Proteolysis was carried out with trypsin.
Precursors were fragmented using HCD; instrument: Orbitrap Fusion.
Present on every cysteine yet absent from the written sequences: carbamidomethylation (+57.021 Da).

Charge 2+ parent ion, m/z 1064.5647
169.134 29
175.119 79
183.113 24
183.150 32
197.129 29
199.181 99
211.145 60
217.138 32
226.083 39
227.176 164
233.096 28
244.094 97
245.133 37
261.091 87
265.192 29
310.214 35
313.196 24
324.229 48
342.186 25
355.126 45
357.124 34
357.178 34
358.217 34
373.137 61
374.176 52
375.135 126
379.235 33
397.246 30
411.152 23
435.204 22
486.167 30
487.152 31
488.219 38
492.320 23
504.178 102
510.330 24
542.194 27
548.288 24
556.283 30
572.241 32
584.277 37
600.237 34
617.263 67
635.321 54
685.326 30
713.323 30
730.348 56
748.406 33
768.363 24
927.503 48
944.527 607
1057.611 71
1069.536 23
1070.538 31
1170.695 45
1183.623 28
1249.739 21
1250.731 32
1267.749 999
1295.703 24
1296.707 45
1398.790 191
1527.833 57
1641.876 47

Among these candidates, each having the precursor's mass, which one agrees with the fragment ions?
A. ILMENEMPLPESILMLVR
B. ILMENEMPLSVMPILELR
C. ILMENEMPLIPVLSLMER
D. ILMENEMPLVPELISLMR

Option C, ILMENEMPLIPVLSLMER.

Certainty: 99%
Fragment assignments: 169.134 (internal PV-CO); 175.119 (y1); 183.150 (internal PL-CO); 197.129 (internal PV); 199.181 (a2); 211.145 (internal PL); 217.138 (internal LM-CO); 226.083 (internal EN-H2O); 227.176 (b2); 233.096 (internal ME-CO); 244.094 (internal EN); 245.133 (internal LM); 261.091 (internal ME); 310.214 (internal IPV); 324.229 (internal PLI); 342.186 (internal MPL); 355.126 (internal ENE-H2O); 357.124 (internal MEN-H2O); 358.217 (b3); 373.137 (internal ENE); 374.176 (internal LME); 375.135 (internal MEN); 397.246 (internal PVLS); 435.204 (y3); 488.219 (internal LMEN); 504.178 (internal MENE); 510.330 (internal PVLSL); 548.288 (y4); 584.277 (b5-NH3); 635.321 (y5); 713.323 (b6-NH3); 730.348 (b6); 748.406 (y6); 927.503 (y8-NH3); 944.527 (y8); 1057.611 (y9); 1170.695 (y10); 1249.739 (y11-H2O); 1250.731 (y11-NH3); 1267.749 (y11); 1398.790 (y12); 1527.833 (y13); 1641.876 (y14)